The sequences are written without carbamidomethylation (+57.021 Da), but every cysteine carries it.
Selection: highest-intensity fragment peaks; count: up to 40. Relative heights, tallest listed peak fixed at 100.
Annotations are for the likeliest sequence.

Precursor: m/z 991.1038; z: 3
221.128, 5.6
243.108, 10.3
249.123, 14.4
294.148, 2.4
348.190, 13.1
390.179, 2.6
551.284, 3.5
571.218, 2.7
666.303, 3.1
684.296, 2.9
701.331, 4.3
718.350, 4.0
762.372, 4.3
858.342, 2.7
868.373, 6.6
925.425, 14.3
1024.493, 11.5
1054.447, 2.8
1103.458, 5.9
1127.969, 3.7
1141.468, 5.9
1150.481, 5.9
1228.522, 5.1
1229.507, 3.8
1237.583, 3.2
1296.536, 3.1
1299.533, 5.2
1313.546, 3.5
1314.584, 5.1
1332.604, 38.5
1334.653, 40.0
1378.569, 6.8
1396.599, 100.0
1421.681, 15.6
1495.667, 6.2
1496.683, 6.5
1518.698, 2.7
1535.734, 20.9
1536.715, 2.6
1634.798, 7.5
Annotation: 243.108 is b(3), 294.148 is y(2), 390.179 is b(4), 551.284 is y(4), 666.303 is y(5), 701.331 is b(7)-NH3, 718.350 is b(7), 868.373 is y(7), 1054.447 is y(8), 1141.468 is y(9), 1150.481 is b(11), 1228.522 is y(10), 1296.536 is b(12)-NH3, 1299.533 is y(11), 1313.546 is b(12), 1332.604 is y(12)-CH4SO, 1378.569 is y(12)-H2O, 1396.599 is y(12), 1495.667 is y(13), 1496.683 is y(13) isotope
Shortlist:
- NAGFTNITSEDYYVPASSWSDDEKM[+15.9949]K	99%
Matched intensity: 55%
Protein match: S-adenosyl-L-methionine-dependent methyltransferase (SMACR_09155, A0A8S8ZG61)
Residues: 282-307
Protein's organism: Sordaria macrospora
Order not fixed by the main ion series: N1-G3, T5-I7, T8-D11, S20-D21, E23-K24, M25-K26
Probably co-isolated: TFVVNSPNVVYTDEEIR (2+), giving 249.123 is b(2), 348.190 is b(3), 925.425 is y(7), 1024.493 is y(8), 1334.653 is y(11), 1421.681 is y(12), 1535.734 is y(13), 1634.798 is y(14)

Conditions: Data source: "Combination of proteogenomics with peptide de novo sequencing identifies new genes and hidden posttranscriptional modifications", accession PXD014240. The specimen is from Sordaria macrospora. The sample: strain: R19027 (wild type); genotype: wild type; genome: PRJNA391581; material: mycelium; time: 7 days; medium: BMM liquid medium; method: trypsin digestion, pH 8. Proteins were cut into peptides with trypsin.